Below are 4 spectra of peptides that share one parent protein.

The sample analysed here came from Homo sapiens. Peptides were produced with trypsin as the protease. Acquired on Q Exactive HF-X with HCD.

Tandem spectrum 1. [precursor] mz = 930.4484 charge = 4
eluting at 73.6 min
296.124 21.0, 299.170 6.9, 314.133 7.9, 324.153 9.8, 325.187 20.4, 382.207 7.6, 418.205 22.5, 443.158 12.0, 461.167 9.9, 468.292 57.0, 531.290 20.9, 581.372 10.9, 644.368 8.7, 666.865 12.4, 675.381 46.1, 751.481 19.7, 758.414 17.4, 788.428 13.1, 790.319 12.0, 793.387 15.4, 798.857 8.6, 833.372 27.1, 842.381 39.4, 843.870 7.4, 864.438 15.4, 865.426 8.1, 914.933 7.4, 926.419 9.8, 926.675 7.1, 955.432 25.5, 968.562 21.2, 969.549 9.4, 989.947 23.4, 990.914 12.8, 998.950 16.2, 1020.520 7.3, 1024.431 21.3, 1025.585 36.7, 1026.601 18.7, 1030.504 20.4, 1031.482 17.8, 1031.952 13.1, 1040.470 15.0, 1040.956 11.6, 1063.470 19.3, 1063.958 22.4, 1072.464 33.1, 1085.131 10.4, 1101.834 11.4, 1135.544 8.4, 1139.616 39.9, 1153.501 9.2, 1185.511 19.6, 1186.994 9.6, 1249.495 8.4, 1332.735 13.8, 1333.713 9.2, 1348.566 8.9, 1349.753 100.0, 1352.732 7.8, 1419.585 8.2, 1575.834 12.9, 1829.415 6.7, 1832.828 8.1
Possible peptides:
* M(+15.99)TEQHFPHPIQSFSPESM(+15.99)PEPLNGPINILGEGR (firm)
Labelled peaks:
| m/z | ion |
|---|---|
| 1349.753 | y13 |
| 675.381 | y13(2+) |
| 1139.616 | y11 |
| 842.381 | b14(2+) |
| 1072.464 | b18(2+) |
| 833.372 | b14-H2O(2+) |
| 955.432 | b16(2+) |
| 989.947 | b17-H2O(2+) |
| 418.205 | y4 |
| 1063.958 | b18-NH3(2+) |
| 1024.431 | b8 |
| 968.562 | y9 |
| 531.290 | y5 |
| 325.187 | internal PLN |
| 1185.511 | b20(2+) |
| 758.414 | y7 |
| 998.950 | b17(2+) |
| 1332.735 | y13-NH3 |
| 788.428 | y15(2+) |
| 1575.834 | y15 |
| 666.865 | y13-NH3(2+) |
| 790.319 | b6 |
| 461.167 | internal PESM(+15.99) |
| 324.153 | internal PEP |
| 644.368 | y6 |
| 314.133 | b3-CH4SO |
| 382.207 | internal PLNG |

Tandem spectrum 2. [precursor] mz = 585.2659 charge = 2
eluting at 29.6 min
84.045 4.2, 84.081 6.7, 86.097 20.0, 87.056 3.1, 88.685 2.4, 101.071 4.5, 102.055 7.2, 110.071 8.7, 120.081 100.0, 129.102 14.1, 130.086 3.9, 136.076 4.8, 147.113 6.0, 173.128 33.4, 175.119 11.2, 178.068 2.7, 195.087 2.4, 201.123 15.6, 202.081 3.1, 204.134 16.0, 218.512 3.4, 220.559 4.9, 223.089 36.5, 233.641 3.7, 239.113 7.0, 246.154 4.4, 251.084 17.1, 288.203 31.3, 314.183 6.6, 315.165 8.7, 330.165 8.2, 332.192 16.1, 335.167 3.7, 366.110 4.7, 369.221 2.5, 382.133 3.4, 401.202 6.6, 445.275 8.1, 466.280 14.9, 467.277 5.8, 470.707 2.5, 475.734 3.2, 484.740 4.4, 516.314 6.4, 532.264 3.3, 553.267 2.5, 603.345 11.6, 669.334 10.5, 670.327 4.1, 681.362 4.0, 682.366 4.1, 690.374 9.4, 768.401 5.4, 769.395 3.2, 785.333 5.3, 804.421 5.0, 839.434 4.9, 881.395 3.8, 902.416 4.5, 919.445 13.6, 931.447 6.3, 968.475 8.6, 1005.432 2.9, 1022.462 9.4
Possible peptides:
* FCDNSSAIQGK (firm)
Labelled peaks:
| m/z | ion |
|---|---|
| 120.081 | Imm-F |
| 223.089 | a2 |
| 86.097 | Imm-L/I |
| 251.084 | b2 |
| 332.192 | y3 |
| 204.134 | y2 |
| 129.102 | y1-H2O |
| 919.445 | y9 |
| 603.345 | y6 |
| 690.374 | y7 |
| 1022.462 | y10 |
| 315.165 | y3-NH3 |
| 445.275 | y4 |
| 84.081 | Imm-K-NH3 |
| 314.183 | y3-H2O |
| 516.314 | y5 |
| 147.113 | y1 |
| 804.421 | y8 |
| 366.110 | b3 |
| 902.416 | y9-NH3 |
| 101.071 | Imm-Q |
| 84.045 | Imm-Q-NH3 |
| 130.086 | y1-NH3 |
| 202.081 | internal NS |
| 87.056 | Imm-N |
| 1005.432 | y10-NH3 |
Likely interfering peptide: SIEAVHEDIR [z=2] - y1 175.119, b2 201.123, y2 288.203, b3 330.165, b4 401.202, y5 669.334, y6 768.401, y7 839.434, b8 881.395, y8 968.475

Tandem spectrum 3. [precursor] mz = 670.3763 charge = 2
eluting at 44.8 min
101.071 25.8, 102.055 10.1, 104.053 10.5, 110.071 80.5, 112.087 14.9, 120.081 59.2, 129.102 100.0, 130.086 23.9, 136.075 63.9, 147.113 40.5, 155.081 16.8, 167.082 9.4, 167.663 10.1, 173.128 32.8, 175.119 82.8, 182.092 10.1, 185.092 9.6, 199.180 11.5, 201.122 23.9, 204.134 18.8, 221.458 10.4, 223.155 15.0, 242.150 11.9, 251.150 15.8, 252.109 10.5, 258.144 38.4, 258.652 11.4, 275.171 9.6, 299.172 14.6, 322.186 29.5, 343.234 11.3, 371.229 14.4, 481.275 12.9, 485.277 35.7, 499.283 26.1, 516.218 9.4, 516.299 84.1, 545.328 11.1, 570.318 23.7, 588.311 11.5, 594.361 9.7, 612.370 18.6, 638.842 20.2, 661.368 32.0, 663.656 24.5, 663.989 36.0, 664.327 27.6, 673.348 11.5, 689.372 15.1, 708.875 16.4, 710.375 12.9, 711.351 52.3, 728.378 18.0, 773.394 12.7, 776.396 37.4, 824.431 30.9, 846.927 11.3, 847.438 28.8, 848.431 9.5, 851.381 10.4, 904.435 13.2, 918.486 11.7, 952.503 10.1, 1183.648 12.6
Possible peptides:
* SLGLQLPDGQRR (firm)
Labelled peaks:
| m/z | ion |
|---|---|
| 516.299 | y4 |
| 175.119 | y1 |
| 711.351 | y6-NH3 |
| 258.144 | b3 |
| 173.128 | a2 |
| 661.368 | precursor-H2O(2+) |
| 824.431 | y7-NH3 |
| 499.283 | b5 |
| 101.071 | Imm-Q |
| 201.122 | b2 |
| 570.318 | y10(2+) |
| 612.370 | b6 |
| 728.378 | y6 |
| 112.087 | Imm-R-NH3 |
| 299.172 | internal GLQ |
| 371.229 | b4 |
| 481.275 | b5-H2O |
| 343.234 | a4 |
| 594.361 | b6-H2O |

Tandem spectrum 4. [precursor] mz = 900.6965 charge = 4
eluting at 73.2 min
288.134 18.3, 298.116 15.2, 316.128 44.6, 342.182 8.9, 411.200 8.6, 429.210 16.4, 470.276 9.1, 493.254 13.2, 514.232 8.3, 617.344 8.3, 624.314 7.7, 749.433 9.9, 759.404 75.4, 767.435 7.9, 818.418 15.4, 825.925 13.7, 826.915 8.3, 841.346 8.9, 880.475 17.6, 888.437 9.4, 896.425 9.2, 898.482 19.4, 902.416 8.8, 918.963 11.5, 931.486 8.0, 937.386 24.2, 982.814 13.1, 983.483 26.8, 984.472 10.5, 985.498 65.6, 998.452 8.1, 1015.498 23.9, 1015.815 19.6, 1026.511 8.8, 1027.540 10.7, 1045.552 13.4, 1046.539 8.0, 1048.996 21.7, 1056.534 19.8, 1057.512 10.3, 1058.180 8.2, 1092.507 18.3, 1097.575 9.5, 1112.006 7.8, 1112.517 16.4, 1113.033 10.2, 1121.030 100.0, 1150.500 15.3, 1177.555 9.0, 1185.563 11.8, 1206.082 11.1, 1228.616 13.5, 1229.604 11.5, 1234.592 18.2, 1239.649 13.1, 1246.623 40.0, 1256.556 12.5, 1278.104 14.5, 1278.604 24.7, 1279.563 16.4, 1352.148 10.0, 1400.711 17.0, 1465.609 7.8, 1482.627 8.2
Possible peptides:
* EWIKPIMFSGGIGSMEADHISKEAPEPGMEVVK (firm)
Labelled peaks:
| m/z | ion |
|---|---|
| 1121.030 | y21(2+) |
| 759.404 | y7 |
| 985.498 | y9 |
| 316.128 | b2 |
| 1246.623 | b11 |
| 983.483 | y18(2+) |
| 1278.604 | y25(2+) isotope |
| 1048.996 | y19(2+) |
| 1056.534 | y10 |
| 898.482 | b7 |
| 288.134 | a2 |
| 1092.507 | y20(2+) |
| 1234.592 | y24(2+) |
| 880.475 | b7-H2O |
| 1400.711 | y13 |
| 1112.517 | y21-NH3(2+) |
| 429.210 | b3 |
| 298.116 | b2-H2O |
| 1278.104 | y25(2+) |
| 825.925 | y15(2+) |
| 1228.616 | b11-H2O |
| 1045.552 | b8 |
| 493.254 | y9(2+) |
| 982.814 | y28(3+) |
| 1185.563 | y11 |
| 918.963 | y17(2+) |
| 1229.604 | b11-NH3 |
| 1206.082 | y23(2+) |
| 1027.540 | b8-H2O |
| 749.433 | b6-H2O |
| 888.437 | y8 |
| 896.425 | precursor-NH3(4+) |
| 470.276 | internal KPIM |
| 1177.555 | y22(2+) |
| 342.182 | internal PIM |
| 411.200 | b3-H2O |
| 514.232 | internal PGMEV |
| 767.435 | b6 |
| 1112.006 | y21-H2O(2+) |

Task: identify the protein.
Phosphoribosylformylglycinamidine synthase (PFAS, O15067).

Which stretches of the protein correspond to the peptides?
MTEQHFPHPIQSFSPESMPEPLNGPINILGEGR (149-181), FCDNSSAIQGK (269-279), SLGLQLPDGQRR (407-418), EWIKPIMFSGGIGSMEADHISKEAPEPGMEVVK (419-451).

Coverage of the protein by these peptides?
They cover 7% of the protein, 89 of its 1338 residues.